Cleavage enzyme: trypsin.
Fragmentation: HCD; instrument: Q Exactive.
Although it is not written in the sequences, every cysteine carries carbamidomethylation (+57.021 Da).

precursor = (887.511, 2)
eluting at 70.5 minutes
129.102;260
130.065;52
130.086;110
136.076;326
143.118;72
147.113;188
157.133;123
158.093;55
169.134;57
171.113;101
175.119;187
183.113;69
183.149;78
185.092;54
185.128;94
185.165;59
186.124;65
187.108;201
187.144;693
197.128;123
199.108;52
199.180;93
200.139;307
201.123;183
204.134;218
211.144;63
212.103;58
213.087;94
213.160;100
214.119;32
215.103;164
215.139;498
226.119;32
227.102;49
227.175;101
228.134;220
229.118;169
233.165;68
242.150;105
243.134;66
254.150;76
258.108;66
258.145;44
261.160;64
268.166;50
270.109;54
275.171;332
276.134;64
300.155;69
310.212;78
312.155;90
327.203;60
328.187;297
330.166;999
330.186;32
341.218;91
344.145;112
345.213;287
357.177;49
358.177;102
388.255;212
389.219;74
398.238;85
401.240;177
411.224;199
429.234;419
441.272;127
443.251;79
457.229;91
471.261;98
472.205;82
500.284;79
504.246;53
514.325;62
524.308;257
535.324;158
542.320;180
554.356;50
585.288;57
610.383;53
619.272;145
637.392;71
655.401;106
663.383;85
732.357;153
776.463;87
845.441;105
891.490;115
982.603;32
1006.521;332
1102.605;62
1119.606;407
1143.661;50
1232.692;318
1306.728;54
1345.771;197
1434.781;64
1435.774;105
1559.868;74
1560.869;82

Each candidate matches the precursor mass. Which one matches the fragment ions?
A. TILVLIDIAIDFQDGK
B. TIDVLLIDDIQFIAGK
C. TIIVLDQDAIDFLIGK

Chosen: B (TIDVLLIDDIQFIAGK).

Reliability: 99%
Assigned peaks:
147.113: y1
204.134: y2
275.171: y3
388.255: y4
535.324: y5
663.383: y6
776.463: y7
891.490: y8
1006.521: y9
1119.606: y10
1232.692: y11
1345.771: y12
1559.868: y14
215.139: b2
330.166: b3
429.234: b4
542.320: b5
655.401: b6
129.102: y1-H2O
130.086: y1-NH3
186.124: y2-H2O
187.108: y2-NH3
258.145: y3-NH3
197.128: b2-H2O
312.155: b3-H2O
411.224: b4-H2O
524.308: b5-H2O
637.392: b6-H2O
187.144: a2
401.240: a4
514.325: a5
157.133: IA-CO internal
185.128: IA internal
185.165: VL-CO internal
199.180: LL-CO internal
201.123: ID-CO internal
213.160: VL internal
215.103: DV internal
227.175: LL internal
229.118: ID internal
233.165: FI-CO internal
242.150: IQ internal
261.160: FI internal
276.134: QF internal
328.187: IDV internal
344.145: IDD internal
357.177: DIQ internal
389.219: IQF internal
441.272: IDVL internal
457.229: LIDD internal
472.205: DDIQ internal
504.246: DIQF internal
1560.869: y14 iso1